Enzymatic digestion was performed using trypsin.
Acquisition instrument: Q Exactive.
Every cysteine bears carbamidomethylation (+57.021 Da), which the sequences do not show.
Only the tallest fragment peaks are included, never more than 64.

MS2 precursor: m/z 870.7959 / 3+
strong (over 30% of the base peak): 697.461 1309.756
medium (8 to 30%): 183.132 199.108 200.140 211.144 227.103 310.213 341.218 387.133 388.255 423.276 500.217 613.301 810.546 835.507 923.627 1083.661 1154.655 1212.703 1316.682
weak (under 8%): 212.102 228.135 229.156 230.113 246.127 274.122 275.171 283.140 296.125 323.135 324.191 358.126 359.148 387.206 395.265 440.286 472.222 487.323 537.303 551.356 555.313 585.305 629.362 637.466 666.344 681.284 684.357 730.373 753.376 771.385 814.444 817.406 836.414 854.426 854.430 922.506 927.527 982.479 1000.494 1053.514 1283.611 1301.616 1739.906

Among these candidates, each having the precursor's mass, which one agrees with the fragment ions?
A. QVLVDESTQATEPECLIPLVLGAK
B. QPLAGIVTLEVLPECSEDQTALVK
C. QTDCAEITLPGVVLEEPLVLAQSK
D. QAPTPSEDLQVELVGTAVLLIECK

Choose A, QVLVDESTQATEPECLIPLVLGAK. Matched b and y ions per candidate: 17 for A, 0 for B, 1 for C and 0 for D.

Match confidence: near certain
Fragment matches: 697.461 is y7; 1309.756 is y12; 810.546 is y8; 1083.661 is y10; 387.133 is internal PEC; 500.217 is internal PECL; 388.255 is y4; 227.103 is internal EP; 923.627 is y9; 341.218 is b3; 199.108 is internal EP-28; 613.301 is internal PECLI; 310.213 is internal PLV; 1212.703 is y11; 211.144 is internal IP; 200.140 is a2; 487.323 is y5; 324.191 is b3-17; 275.171 is y3; 666.344 is b6-18; 228.135 is b2; 684.357 is b6; 854.426 is b8-18; 1283.611 is b12-18; 1053.514 is b10-18; 212.102 is internal TQ-18; 537.303 is b5-18; 771.385 is b7; 753.376 is b7-18; 440.286 is b4; 1301.616 is b12; 230.113 is internal TQ; 387.206 is internal CLI; 551.356 is internal PLVLGA; 274.122 is internal CL; 982.479 is b9-18; 555.313 is b5; 1000.494 is b9; 246.127 is internal CL-28